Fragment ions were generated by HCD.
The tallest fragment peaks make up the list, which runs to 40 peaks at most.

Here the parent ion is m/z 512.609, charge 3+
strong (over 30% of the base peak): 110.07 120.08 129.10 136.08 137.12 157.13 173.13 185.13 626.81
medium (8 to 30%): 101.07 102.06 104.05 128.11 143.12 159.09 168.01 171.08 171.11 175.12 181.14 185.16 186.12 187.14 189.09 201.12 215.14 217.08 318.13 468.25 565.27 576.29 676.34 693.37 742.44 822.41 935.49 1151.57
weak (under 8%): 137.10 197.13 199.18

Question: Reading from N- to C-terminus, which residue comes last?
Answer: The residue is arginine (R).

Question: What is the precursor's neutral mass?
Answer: It comes to 1534.805 Da, via (m/z − 1.00728) × 3.

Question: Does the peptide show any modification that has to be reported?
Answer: No, none to report.

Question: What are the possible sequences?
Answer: ALVTSELEKFQDR
Conf.: firm

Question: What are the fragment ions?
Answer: 101.07 imm(Q) | 102.06 imm(E) | 120.08 imm(F) | 157.13 a2 | 171.08 internal-TS-H2O | 173.13 internal-VT-CO | 175.12 y1 | 185.13 b2 | 189.09 internal-TS | 201.12 internal-VT | 217.08 internal-SE | 318.13 internal-TSE | 468.25 y7++ | 565.27 y4 | 576.29 y9++ | 626.81 y10++ | 676.34 y11++ | 693.37 y5 | 822.41 y6 | 935.49 y7 | 1151.57 y9